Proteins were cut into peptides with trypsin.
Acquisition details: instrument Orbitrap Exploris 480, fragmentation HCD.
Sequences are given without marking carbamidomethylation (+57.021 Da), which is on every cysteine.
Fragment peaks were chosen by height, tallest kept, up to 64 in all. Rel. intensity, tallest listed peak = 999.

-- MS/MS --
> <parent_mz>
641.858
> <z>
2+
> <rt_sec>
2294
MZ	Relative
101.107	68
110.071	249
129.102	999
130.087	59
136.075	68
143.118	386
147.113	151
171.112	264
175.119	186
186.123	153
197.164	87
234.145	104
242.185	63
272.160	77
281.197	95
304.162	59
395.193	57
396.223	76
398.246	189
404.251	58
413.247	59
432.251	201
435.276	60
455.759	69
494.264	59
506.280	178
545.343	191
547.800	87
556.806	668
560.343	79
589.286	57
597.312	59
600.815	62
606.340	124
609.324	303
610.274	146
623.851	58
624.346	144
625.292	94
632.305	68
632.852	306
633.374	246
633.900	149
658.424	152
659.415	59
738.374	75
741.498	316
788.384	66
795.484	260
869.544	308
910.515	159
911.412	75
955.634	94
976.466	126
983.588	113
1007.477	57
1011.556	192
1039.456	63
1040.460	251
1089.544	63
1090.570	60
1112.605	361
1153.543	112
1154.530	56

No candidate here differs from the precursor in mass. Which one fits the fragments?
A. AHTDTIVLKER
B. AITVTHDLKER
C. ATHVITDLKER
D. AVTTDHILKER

D - AVTTDHILKER. Matching the b and y ions to the spectrum gives 6 for A, 6 for B, 6 for C and 17 for D.

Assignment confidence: confident
Peak annotations: 175.12 is y1; 304.16 is y2; 545.34 is y4; 658.42 is y5; 795.48 is y6; 398.25 is y6^2; 910.52 is y7; 455.76 is y7^2; 1011.56 is y8; 506.28 is y8^2; 1112.61 is y9; 556.81 is y9^2; 606.34 is y10^2; 171.11 is b2; 272.16 is b3; 625.29 is b6; 738.37 is b7; 547.80 is y9-H2O^2; 143.12 is a2; 632.85 is precursor-H2O^2; 242.19 is LK internal; 101.11 is imm. K; 110.07 is imm. H